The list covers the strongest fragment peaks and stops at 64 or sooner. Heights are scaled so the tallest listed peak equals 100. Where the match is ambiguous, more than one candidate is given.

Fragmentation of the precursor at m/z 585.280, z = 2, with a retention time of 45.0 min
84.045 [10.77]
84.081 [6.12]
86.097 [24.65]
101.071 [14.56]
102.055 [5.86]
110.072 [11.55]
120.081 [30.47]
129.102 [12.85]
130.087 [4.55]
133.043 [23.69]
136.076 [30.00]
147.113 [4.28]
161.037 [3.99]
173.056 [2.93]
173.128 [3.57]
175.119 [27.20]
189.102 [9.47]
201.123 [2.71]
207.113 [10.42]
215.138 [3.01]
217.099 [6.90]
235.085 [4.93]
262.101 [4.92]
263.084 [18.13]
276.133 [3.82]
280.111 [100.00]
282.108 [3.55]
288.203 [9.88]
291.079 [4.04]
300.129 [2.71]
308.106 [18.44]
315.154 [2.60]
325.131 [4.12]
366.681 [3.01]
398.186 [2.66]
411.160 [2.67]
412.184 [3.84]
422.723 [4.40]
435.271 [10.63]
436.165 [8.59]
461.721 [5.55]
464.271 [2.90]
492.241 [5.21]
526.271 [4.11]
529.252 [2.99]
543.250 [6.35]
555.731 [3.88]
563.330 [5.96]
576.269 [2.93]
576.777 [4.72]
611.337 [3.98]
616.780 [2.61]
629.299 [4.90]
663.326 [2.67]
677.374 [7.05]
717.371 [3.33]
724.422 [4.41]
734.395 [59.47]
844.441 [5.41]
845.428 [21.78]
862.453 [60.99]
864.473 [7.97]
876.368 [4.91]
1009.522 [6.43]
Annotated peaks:
y1+: 175.119
y2+: 288.203
y3+: 435.271
y4+: 563.330
y5+: 677.374
y6+: 734.395
y7+: 862.453
y8+: 1009.522
b2+: 308.106
b3+: 436.165
y6-NH3+: 717.371
y7-NH3+: 845.428
a1+: 133.043
a2+: 280.111
parent-H2O++: 576.269
internal FQ: 276.133
internal QGN: 300.129
imm(Q-NH3): 84.045
imm(L/I): 86.097
imm(Q): 101.071
imm(F): 120.081
Suggested sequence: C(cam)FQGNQFLR 0.99
Elemental formula: C51H76N16O14S | Matched intensity: 64% | Cleavages seen: 8 of 8 | Protein's organism: Homo sapiens | Measured neutral mass: 1168.545 Da | Termini: one end was not made by the enzyme

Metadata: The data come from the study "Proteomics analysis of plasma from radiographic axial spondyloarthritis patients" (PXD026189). organism=Homo sapiens. Sample details: material: depleted plasma; treatment: adalimumab; clinical group: axial spondyloarthritis, non-responder. The proteins were cleaved with trypsin. Which instrument? Q Exactive HF.